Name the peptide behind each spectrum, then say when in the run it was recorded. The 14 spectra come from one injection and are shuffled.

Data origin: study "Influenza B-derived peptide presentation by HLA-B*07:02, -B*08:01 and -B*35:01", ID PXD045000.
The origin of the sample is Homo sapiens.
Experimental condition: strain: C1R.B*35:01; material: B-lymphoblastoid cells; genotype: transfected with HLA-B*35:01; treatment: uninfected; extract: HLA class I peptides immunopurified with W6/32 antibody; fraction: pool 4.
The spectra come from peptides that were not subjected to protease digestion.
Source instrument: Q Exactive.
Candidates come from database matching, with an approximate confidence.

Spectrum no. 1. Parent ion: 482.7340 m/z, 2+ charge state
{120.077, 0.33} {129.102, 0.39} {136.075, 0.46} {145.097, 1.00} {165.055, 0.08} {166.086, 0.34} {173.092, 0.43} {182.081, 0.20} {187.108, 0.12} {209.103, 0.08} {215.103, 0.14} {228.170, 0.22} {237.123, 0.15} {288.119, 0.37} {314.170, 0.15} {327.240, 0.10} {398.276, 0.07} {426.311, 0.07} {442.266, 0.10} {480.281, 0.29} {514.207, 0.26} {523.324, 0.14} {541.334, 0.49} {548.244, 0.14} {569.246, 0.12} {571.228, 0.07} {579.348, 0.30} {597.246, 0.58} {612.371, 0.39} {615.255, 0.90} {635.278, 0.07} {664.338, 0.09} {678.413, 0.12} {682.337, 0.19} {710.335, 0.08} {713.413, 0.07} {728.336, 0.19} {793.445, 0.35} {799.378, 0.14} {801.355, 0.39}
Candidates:
1. HATGM[+15.9949]TLAF (very strong)
Explained peaks: 166.086 = y1, 237.123 = y2, 209.103 = b2, 514.207 = b5, 615.255 = b6, 728.336 = b7, 799.378 = b8, 597.246 = b6-H2O, 664.338 = b7-CH4SO, 710.335 = b7-H2O
Another precursor seems to contribute: TADVVKVAY (2+), giving 173.092 = b2, 182.081 = y1, 288.119 = b3, 480.281 = y4, 579.348 = y5, 678.413 = y6, 713.413 = b7, 793.445 = y7
tR = 37.5 min

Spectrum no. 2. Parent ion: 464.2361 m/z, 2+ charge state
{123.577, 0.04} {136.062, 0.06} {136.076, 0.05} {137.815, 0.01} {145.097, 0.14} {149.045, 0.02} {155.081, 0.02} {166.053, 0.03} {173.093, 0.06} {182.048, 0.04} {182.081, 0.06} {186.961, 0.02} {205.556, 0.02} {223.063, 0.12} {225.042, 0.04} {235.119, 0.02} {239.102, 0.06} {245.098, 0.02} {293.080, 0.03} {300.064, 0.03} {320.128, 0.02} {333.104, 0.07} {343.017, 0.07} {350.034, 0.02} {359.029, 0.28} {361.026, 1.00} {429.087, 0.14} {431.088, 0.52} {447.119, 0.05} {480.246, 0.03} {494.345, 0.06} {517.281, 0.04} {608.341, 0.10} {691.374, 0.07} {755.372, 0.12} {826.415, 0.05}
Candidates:
1. TAM[+15.9949]KLGAGY (very strong)
Explained peaks: 182.081 = y1, 239.102 = y2, 480.246 = y5, 608.341 = y6, 755.372 = y7, 826.415 = y8, 173.093 = b2, 320.128 = b3, 691.374 = y7-CH4SO, 155.081 = b2-H2O, 145.097 = a2, 136.076 = Imm-Y
tR = 25.8 min

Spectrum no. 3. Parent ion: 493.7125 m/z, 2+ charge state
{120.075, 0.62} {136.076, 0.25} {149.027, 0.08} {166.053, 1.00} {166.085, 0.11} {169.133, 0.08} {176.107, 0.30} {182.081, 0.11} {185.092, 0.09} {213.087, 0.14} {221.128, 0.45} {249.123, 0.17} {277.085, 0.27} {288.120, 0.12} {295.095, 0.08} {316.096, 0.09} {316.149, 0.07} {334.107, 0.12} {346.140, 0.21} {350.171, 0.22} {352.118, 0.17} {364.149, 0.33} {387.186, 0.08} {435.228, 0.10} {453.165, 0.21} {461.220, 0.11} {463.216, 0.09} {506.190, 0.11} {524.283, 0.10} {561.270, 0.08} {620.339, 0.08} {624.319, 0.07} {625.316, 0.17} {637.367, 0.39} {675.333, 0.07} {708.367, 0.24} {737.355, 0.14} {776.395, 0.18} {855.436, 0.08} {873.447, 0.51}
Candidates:
1. FTDVATGEM[+15.9949] (very strong)
Explained peaks: 166.053 = y1, 295.095 = y2, 352.118 = y3, 453.165 = y4, 249.123 = b2, 364.149 = b3, 463.216 = b4, 277.085 = y2-H2O, 288.120 = y3-CH4SO, 334.107 = y3-H2O, 506.190 = y5-H2O, 346.140 = b3-H2O, 221.128 = a2, 316.149 = TDV internal, 387.186 = TDVA internal
Another precursor seems to contribute: LPKSPNPSF (2+), giving 166.085 = y1, 350.171 = y3, 561.270 = y5, 637.367 = b6, 776.395 = y7, 873.447 = y8
tR = 35.6 min

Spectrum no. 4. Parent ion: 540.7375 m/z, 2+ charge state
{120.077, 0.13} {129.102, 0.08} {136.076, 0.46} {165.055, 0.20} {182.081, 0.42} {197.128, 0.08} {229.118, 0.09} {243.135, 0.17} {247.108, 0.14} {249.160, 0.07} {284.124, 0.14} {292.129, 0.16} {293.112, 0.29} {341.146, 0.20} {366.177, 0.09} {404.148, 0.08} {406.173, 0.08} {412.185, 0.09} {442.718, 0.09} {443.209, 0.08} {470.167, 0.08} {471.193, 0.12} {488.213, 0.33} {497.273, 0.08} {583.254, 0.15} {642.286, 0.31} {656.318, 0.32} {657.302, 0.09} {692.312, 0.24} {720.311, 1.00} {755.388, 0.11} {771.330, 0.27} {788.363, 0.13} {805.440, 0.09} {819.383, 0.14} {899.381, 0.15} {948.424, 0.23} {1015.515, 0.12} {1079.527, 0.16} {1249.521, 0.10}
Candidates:
1. FPENPGEQY (very strong)
Explained peaks: 182.081 = y1, 488.213 = b4, 642.286 = b6, 771.330 = b7, 899.381 = b8, 292.129 = y2-H2O, 293.112 = y2-NH3, 284.124 = PGE internal, 341.146 = PEN internal, 412.185 = PGEQ internal, 136.076 = Imm-Y
tR = 44.4 min

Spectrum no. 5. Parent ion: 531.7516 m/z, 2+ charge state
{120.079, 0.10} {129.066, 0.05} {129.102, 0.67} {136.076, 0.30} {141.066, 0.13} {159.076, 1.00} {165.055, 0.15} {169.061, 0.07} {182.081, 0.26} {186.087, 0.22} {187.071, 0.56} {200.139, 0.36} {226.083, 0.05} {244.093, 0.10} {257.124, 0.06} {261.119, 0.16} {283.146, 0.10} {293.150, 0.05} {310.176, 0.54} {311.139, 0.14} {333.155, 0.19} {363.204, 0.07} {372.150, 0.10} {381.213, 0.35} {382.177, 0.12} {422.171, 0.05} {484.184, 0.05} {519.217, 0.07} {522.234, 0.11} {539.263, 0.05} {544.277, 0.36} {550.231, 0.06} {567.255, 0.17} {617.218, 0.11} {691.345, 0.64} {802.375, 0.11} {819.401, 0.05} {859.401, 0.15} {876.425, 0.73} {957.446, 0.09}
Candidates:
1. DAGQFYAKY (very strong)
Explained peaks: 182.081 = y1, 310.176 = y2, 381.213 = y3, 544.277 = y4, 691.345 = y5, 819.401 = y6, 876.425 = y7, 187.071 = b2, 244.093 = b3, 372.150 = b4, 519.217 = b5, 293.150 = y2-NH3, 363.204 = y3-H2O, 802.375 = y6-NH3, 859.401 = y7-NH3, 169.061 = b2-H2O, 226.083 = b3-H2O, 159.076 = a2, 129.066 = AG internal, 186.087 = GQ internal, 200.139 = AK internal, 257.124 = AGQ internal, 283.146 = FY-CO internal, 311.139 = FY internal, 333.155 = GQF internal, 382.177 = FYA internal, 120.079 = Imm-F, 136.076 = Imm-Y
tR = 41.7 min

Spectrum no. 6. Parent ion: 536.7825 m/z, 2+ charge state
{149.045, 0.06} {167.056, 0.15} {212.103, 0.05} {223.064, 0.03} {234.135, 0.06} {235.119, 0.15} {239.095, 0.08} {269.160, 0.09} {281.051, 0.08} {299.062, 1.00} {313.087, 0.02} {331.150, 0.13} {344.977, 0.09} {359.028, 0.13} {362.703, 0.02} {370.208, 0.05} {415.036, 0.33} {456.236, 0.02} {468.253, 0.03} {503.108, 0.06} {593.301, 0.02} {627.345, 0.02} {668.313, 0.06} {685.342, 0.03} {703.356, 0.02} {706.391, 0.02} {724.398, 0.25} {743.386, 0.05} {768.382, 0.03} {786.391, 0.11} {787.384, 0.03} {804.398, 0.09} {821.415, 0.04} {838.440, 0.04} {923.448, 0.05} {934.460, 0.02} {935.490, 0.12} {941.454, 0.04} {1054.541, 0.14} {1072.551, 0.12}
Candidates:
1. HPNPGSITHL (very strong)
Explained peaks: 269.160 = y2, 370.208 = y3, 627.345 = y6, 724.398 = y7, 362.703 = y7++, 838.440 = y8, 935.490 = y9, 468.253 = y9++, 235.119 = b2, 703.356 = b7, 804.398 = b8, 941.454 = b9, 706.391 = y7-H2O, 821.415 = y8-NH3, 331.150 = b3-H2O, 685.342 = b7-H2O, 786.391 = b8-H2O, 923.448 = b9-H2O, 1072.551 = p, 593.301 = PGSITH internal
tR = 30.7 min

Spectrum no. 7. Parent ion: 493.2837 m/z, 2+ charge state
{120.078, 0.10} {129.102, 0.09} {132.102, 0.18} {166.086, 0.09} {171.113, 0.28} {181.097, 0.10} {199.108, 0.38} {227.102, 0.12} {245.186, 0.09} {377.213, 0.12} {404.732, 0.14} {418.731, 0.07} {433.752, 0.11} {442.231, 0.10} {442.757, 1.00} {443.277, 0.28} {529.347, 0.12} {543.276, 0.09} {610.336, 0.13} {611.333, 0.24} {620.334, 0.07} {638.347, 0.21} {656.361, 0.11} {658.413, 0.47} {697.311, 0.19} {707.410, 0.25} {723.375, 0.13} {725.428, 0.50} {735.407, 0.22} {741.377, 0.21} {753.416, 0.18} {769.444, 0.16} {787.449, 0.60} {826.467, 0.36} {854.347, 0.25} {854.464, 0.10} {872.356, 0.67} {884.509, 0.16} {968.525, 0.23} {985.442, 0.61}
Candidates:
1. TPESKPTIL (very strong)
Explained peaks: 132.102 = y1, 245.186 = y2, 658.413 = y6, 787.449 = y7, 884.509 = y8, 442.757 = y8++, 199.108 = b2, 543.276 = b5, 741.377 = b7, 854.464 = b8, 769.444 = y7-H2O, 433.752 = y8-H2O++, 181.097 = b2-H2O, 418.731 = b8-H2O++, 171.113 = a2, 826.467 = a8, 227.102 = PE internal, 442.231 = PESK internal
tR = 32.9 min

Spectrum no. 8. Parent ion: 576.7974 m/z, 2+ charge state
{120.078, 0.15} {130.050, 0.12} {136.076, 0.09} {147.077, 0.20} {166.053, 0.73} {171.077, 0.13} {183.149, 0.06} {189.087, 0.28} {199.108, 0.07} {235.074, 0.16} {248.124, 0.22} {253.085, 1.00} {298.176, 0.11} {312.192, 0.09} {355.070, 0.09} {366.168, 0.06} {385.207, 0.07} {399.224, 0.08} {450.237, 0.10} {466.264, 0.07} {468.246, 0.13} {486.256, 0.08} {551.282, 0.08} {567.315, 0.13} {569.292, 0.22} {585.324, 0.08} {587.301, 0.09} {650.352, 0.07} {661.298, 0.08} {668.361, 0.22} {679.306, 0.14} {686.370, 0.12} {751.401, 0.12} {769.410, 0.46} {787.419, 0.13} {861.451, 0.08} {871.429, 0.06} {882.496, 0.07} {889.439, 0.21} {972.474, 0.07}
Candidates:
1. TPLSSTVTLSM[+15.9949] (very strong)
Explained peaks: 166.053 = y1, 253.085 = y2, 366.168 = y3, 199.108 = b2, 312.192 = b3, 399.224 = b4, 486.256 = b5, 587.301 = b6, 686.370 = b7, 787.419 = b8, 189.087 = y2-CH4SO, 235.074 = y2-H2O, 468.246 = b5-H2O, 569.292 = b6-H2O, 668.361 = b7-H2O, 769.410 = b8-H2O, 882.496 = b9-H2O, 298.176 = PLS internal, 385.207 = PLSS internal, 585.324 = PLSSTV internal
tR = 50.8 min

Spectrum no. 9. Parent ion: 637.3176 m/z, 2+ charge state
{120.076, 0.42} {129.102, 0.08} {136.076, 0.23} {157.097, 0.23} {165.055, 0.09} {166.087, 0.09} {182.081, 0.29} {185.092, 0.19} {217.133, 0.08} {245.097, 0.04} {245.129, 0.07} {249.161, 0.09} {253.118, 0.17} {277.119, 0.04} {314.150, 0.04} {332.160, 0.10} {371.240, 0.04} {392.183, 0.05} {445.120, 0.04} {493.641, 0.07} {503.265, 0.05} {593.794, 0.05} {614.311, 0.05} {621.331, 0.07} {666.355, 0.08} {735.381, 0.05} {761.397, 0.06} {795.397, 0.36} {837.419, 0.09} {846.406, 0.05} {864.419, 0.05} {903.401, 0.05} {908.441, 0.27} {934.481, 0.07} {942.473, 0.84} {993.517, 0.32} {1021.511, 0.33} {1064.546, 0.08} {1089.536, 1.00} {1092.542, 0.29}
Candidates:
1. SPFFERSGLAY (very strong)
Explained peaks: 182.081 = y1, 253.118 = y2, 666.355 = y6, 795.397 = y7, 942.473 = y8, 1089.536 = y9, 593.794 = y10++, 185.092 = b2, 332.160 = b3, 1021.511 = b9, 1092.542 = b10, 314.150 = b3-H2O, 157.097 = a2, 993.517 = a9, 1064.546 = a10, 217.133 = PF-CO internal, 245.129 = PF internal, 277.119 = FE internal, 136.076 = Imm-Y
tR = 54.1 min

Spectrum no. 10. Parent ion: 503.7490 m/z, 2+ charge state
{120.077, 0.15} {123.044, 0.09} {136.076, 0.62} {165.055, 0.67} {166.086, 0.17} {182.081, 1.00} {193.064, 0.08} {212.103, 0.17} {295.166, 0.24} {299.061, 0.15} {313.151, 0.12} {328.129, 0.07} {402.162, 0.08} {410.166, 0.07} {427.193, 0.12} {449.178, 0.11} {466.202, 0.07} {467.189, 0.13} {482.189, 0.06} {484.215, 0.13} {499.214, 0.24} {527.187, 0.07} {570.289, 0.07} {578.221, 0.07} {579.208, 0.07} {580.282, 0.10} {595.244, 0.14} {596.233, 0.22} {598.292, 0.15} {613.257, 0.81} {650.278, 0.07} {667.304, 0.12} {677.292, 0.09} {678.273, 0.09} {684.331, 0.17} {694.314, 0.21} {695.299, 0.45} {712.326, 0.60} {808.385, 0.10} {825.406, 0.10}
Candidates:
1. NPNTGEVLY (very strong)
Explained peaks: 182.081 = y1, 295.166 = y2, 212.103 = b2, 427.193 = b4, 484.215 = b5, 613.257 = b6, 712.326 = b7, 825.406 = b8, 410.166 = b4-NH3, 466.202 = b5-H2O, 467.189 = b5-NH3, 595.244 = b6-H2O, 596.233 = b6-NH3, 694.314 = b7-H2O, 695.299 = b7-NH3, 808.385 = b8-NH3, 684.331 = a7, 313.151 = PNT internal, 402.162 = NTGE internal, 499.214 = PNTGE internal, 136.076 = Imm-Y
tR = 44.9 min

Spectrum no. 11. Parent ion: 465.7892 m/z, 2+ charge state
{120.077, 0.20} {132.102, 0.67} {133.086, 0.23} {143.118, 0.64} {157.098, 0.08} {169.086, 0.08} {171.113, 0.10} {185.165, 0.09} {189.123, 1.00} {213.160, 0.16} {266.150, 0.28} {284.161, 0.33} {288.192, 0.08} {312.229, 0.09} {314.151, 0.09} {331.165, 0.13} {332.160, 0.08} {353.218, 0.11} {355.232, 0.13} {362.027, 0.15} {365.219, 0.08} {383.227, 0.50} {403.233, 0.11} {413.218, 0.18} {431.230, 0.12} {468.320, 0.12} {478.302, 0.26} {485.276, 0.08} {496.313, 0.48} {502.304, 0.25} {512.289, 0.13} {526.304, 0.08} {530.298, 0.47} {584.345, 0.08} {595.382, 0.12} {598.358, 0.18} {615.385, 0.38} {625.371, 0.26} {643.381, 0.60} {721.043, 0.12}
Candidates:
1. FPSVVLVGL (very strong)
Explained peaks: 132.102 = y1, 189.123 = y2, 288.192 = y3, 332.160 = b3, 431.230 = b4, 530.298 = b5, 643.381 = b6, 171.113 = y2-H2O, 314.151 = b3-H2O, 413.218 = b4-H2O, 512.289 = b5-H2O, 625.371 = b6-H2O, 403.233 = a4, 502.304 = a5, 615.385 = a6, 266.150 = PSV-H2O internal, 284.161 = PSV internal, 312.229 = VVL internal, 383.227 = PSVV internal, 496.313 = PSVVL internal, 595.382 = PSVVLV internal
tR = 76.7 min

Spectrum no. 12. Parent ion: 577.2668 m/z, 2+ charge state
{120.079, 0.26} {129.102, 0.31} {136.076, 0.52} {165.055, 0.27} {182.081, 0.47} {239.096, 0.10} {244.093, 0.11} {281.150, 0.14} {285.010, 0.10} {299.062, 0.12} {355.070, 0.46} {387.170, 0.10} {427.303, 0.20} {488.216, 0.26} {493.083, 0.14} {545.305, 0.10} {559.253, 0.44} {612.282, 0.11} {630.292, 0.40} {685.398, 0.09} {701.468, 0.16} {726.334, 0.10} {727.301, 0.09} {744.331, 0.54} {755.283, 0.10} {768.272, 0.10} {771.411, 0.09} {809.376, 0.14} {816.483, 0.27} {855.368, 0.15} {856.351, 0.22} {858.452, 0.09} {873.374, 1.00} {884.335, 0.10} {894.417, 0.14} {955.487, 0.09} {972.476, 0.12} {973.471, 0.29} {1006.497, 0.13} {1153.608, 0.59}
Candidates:
1. TPM[+15.9949]AAAANEVY (very strong)
Explained peaks: 182.081 = y1, 281.150 = y2, 488.216 = b5, 559.253 = b6, 630.292 = b7, 744.331 = b8, 873.374 = b9, 612.282 = b7-H2O, 727.301 = b8-NH3, 809.376 = b9-CH4SO, 855.368 = b9-H2O, 856.351 = b9-NH3, 244.093 = NE internal, 387.170 = PM[+15.9949]AA internal, 136.076 = Imm-Y
tR = 37.6 min

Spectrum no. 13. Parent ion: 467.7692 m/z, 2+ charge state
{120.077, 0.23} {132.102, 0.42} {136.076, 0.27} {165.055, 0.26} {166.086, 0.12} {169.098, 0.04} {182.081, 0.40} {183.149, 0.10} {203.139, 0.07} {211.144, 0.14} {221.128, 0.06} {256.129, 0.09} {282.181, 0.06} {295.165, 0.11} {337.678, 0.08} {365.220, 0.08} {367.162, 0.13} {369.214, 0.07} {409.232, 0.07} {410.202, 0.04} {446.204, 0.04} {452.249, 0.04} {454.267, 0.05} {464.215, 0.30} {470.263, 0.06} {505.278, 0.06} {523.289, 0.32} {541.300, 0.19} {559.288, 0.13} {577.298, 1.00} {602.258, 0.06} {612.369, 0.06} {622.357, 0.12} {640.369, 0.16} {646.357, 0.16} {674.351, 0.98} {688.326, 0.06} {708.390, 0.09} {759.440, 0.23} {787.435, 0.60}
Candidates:
1. SPALTAVLY (very strong)
Explained peaks: 182.081 = y1, 295.165 = y2, 256.129 = b3, 369.214 = b4, 470.263 = b5, 541.300 = b6, 640.369 = b7, 452.249 = b5-H2O, 523.289 = b6-H2O, 622.357 = b7-H2O, 612.369 = a7, 282.181 = PAL internal, 454.267 = PALTA internal, 136.076 = Imm-Y
tR = 64.3 min

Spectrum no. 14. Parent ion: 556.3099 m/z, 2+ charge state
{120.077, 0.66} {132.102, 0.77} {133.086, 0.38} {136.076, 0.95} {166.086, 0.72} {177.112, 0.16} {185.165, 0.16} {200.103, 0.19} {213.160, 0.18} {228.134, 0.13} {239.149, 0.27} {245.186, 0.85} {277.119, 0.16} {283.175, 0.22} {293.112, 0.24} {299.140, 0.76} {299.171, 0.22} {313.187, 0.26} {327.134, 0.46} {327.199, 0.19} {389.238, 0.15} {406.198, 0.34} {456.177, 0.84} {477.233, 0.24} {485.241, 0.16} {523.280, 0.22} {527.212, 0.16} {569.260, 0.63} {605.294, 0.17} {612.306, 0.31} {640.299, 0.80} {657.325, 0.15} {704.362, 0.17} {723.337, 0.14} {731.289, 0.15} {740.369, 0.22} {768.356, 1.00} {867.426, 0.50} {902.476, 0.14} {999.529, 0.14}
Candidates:
1. YYELAQVLL (very strong)
Explained peaks: 132.102 = y1, 245.186 = y2, 327.134 = b2, 456.177 = b3, 569.260 = b4, 640.299 = b5, 768.356 = b6, 867.426 = b7, 299.140 = a2, 612.306 = a5, 185.165 = VL-CO internal, 200.103 = AQ internal, 213.160 = VL internal, 228.134 = QV internal, 293.112 = YE internal, 299.171 = AQV internal, 313.187 = LAQ internal, 406.198 = YEL internal, 477.233 = YELA internal, 136.076 = Imm-Y
tR = 76.4 min